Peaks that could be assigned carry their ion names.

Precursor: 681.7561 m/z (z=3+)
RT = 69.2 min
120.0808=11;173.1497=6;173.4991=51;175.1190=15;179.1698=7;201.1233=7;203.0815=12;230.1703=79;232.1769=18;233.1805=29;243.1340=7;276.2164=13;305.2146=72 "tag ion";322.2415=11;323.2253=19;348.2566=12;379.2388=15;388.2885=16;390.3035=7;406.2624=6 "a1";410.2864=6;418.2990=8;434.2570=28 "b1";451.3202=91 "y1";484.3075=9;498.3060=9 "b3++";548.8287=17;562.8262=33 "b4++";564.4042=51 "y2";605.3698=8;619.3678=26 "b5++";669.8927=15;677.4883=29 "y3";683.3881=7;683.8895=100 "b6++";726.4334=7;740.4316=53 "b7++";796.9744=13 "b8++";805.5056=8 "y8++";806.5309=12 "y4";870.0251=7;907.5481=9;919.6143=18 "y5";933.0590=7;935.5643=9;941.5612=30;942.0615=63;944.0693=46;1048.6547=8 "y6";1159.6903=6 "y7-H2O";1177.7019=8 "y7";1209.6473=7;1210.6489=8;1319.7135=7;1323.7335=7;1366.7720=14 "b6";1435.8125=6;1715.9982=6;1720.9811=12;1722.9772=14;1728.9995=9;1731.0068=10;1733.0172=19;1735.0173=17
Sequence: [+304.2071]-EK[+304.2071]EELELLK[+304.2071] [very high]
Mods: a TMTpro tag on the N-terminus, a TMTpro tag on K2 and a TMTpro tag on K9
Molecular formula: C74[13C]21H162N14[15N]6O27
Intensity explained: 46%
Bonds covered: 8 of 8
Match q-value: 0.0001
From protein: Mitochondrial proton/calcium exchanger protein (Letm1, Q5XIN6)
Residues: 564-572
Taxon: Rattus norvegicus
Neutral mass: 2042.246 Da
Stretches of unproven order: none

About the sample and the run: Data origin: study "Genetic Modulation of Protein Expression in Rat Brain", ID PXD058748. The origin of the sample is Rattus norvegicus. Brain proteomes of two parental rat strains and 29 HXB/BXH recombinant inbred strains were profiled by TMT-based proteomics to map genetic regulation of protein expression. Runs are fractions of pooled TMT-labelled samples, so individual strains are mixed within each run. Experimental condition: material: whole brain. The protein sample was treated with trypsin for digestion. Instrument = Orbitrap Fusion; fragmentation = HCD.